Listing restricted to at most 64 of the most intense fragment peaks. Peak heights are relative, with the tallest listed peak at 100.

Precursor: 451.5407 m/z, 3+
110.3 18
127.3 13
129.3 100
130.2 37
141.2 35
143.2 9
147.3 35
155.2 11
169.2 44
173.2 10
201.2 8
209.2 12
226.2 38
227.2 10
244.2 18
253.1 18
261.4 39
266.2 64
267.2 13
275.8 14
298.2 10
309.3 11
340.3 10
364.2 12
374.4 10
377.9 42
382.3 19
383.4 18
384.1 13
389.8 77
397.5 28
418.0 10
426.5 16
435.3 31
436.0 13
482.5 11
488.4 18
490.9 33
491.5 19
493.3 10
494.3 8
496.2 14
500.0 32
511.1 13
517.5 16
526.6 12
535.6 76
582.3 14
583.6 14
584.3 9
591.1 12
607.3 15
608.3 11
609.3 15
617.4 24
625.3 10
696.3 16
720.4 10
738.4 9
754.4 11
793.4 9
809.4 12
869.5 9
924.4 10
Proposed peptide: EGPAEDHENLNK
Conf.: confident
Chemical formula: C55H85N17O23
Intensity explained: 49%
Protein: Chaperone protein HtpG (htpG, P57555)
Location: 384-395
Observed mass: 1351.600 Da
Annotation: {"129.3": "y1-H2O", "389.8": "y10+++", "535.6": "y9++", "266.2": "b3-H2O", "169.2": "b2-H2O", "377.9": "y6++", "261.4": "y2", "147.3": "y1", "500.0": "y8++", "435.3": "y7++", "617.4": "y5", "244.2": "y2-NH3", "110.3": "imm. H", "488.4": "y4", "754.4": "y6", "309.3": "y5++", "374.4": "y3", "869.5": "y7"}

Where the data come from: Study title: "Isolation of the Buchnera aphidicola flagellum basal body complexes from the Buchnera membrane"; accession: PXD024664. The sample was obtained from Buchnera aphidicola str. APS (Acyrthosiphon pisum). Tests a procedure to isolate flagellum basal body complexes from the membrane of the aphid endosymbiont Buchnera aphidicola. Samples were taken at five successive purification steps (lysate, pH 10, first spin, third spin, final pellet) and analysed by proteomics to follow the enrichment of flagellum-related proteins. Sample details: strain: APS (symbiont of Acyrthosiphon pisum); material: Buchnera cells isolated from pea aphids; host: Acyrthosiphon pisum line LSR1, 4th instar. The proteins were cleaved with trypsin. The measurements were made on Orbitrap Fusion. Fragment masses are of low resolution, good to about 0.5 m/z.